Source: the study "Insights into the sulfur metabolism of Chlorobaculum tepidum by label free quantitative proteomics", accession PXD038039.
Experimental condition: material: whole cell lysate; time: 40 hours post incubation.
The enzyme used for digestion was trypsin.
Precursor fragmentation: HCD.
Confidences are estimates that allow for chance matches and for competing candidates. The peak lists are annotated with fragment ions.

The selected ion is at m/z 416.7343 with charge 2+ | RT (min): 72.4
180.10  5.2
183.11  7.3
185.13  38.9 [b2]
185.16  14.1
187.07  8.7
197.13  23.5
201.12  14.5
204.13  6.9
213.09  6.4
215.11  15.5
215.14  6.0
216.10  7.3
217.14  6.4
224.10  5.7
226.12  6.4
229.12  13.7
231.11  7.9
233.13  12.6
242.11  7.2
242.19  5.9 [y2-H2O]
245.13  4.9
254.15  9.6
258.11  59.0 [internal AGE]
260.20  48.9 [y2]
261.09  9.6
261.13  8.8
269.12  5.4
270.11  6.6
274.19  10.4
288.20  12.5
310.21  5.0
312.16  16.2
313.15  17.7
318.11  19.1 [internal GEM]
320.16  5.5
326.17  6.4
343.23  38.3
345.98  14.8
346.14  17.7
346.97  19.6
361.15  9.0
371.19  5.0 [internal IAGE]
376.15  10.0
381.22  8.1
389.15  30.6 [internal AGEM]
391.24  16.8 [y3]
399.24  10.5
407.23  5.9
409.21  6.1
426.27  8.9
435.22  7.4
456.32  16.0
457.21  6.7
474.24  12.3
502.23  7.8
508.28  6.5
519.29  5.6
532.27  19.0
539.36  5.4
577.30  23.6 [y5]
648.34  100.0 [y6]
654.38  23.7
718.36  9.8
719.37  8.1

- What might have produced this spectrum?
  AIAGEMLK
Conf.: 90%
Runners-up: -

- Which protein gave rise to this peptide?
  DNA gyrase subunit A (gyrA, Q8KG27), residues 127 to 134.

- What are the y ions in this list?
  y2, y3, y5 and y6.